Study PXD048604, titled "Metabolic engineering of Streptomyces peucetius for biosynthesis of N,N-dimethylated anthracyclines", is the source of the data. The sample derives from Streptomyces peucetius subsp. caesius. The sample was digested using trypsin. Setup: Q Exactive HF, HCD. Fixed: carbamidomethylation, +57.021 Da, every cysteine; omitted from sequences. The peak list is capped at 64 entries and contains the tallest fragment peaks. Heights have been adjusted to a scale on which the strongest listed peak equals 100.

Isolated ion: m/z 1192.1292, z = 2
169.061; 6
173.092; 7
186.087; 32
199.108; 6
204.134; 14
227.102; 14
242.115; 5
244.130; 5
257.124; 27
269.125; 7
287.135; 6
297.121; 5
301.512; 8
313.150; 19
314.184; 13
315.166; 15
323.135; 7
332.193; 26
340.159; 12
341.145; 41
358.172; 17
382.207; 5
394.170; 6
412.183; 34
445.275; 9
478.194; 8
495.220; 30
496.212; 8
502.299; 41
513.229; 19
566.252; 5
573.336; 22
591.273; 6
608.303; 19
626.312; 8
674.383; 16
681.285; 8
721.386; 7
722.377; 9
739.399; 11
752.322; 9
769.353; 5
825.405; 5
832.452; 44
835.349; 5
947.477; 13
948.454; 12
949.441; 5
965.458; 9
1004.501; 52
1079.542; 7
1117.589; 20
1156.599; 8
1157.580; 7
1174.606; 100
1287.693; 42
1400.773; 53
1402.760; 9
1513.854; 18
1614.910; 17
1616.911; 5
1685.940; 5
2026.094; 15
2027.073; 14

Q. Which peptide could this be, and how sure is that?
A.
  ANATPENATILLGLGDGTTAGIQGK (99%)

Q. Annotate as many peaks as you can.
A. y2 at 204.134, y3 at 332.193, y4 at 445.275, y5 at 502.299, y6 at 573.336, y7 at 674.383, y9 at 832.452, y10 at 947.477, y11 at 1004.501, y12 at 1117.589, y13 at 1174.606, y14 at 1287.693, y15 at 1400.773, y16 at 1513.854, y17 at 1614.910, y18 at 1685.940, y21 at 2026.094, y24^2 at 1156.599, b2 at 186.087, b3 at 257.124, b4 at 358.172, b8 at 769.353, y3-18 at 314.184, y3-17 at 315.166, y13-17 at 1157.580, b2-17 at 169.061, b4-18 at 340.159, b4-17 at 341.145, b6-18 at 566.252, b7-17 at 681.285, b8-17 at 752.322, b10-18 at 965.458, b11-17 at 1079.542, internal AT at 173.092, internal TP at 199.108, internal PE at 227.102, internal NAT-18 at 269.125, internal NAT at 287.135, internal PENA at 412.183, internal PENAT at 513.229, internal PENATI at 626.312

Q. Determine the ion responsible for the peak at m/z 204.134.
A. m/z 204.134 is due to y2, that is, the last 2 residues (GK), charge 1+.